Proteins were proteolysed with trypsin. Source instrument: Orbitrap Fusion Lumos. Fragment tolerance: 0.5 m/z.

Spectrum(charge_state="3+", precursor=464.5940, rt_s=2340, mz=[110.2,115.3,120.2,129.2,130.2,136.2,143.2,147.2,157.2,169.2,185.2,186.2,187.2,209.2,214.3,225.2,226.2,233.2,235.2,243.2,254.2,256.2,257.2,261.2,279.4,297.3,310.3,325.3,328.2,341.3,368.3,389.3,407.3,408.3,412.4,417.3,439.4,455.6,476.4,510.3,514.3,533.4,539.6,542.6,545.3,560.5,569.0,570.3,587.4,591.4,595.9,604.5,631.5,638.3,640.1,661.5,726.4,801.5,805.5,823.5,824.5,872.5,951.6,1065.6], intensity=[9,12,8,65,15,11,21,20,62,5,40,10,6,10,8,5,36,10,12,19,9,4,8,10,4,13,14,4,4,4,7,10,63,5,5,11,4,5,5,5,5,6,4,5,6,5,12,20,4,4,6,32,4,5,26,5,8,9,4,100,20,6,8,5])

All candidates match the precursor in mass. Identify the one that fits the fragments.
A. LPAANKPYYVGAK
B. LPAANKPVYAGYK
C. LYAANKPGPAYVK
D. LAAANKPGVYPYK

D.

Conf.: confident
Peaks accounted for:
| m/z | ion |
|---|---|
| 129.2 | y1-H2O |
| 136.2 | immonium Y |
| 147.2 | y1 |
| 157.2 | a2 |
| 185.2 | b2 |
| 256.2 | b3 |
| 310.3 | y2 |
| 389.3 | y3-H2O |
| 407.3 | y3 |
| 408.3 | y3 13C |
| 476.4 | y8²⁺ |
| 569.0 | y10²⁺ |
| 570.3 | y4 |
| 604.5 | y11²⁺ |
| 640.1 | y12²⁺ |
| 726.4 | y6 |
| 823.5 | y7 |
| 824.5 | y7 13C |
| 951.6 | y8 |
| 1065.6 | y9 |